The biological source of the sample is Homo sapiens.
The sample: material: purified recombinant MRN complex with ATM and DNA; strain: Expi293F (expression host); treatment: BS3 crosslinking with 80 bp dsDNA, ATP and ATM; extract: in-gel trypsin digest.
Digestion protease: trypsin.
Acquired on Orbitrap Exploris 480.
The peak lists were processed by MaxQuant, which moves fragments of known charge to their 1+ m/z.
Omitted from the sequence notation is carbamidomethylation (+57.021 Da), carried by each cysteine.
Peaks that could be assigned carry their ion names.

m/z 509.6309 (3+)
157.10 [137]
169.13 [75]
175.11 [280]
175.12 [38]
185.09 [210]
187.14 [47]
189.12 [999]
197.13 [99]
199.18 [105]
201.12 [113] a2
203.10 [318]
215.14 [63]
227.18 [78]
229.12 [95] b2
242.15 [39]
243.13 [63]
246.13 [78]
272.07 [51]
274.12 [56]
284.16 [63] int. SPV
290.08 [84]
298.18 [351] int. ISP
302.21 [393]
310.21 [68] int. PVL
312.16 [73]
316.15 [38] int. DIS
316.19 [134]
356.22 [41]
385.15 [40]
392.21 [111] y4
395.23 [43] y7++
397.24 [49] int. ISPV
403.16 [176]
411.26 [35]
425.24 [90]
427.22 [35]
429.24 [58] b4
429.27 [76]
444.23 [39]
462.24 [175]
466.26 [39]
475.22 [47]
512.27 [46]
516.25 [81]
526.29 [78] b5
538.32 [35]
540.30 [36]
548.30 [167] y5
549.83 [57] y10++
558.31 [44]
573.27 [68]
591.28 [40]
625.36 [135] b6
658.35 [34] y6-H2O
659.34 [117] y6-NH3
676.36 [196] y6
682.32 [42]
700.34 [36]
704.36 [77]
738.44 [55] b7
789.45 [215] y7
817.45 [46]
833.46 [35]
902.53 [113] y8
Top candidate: IDISPVLLQK[Formyl]GSTK - 80%; alternatively IDISPVLLQKGSTK[Formyl] - 5%
The doubt is over which residue is modified.
Source protein: Double-strand break repair protein MRE11 (MRE11, P49959); Position in protein: 162-175; Organism: Homo sapiens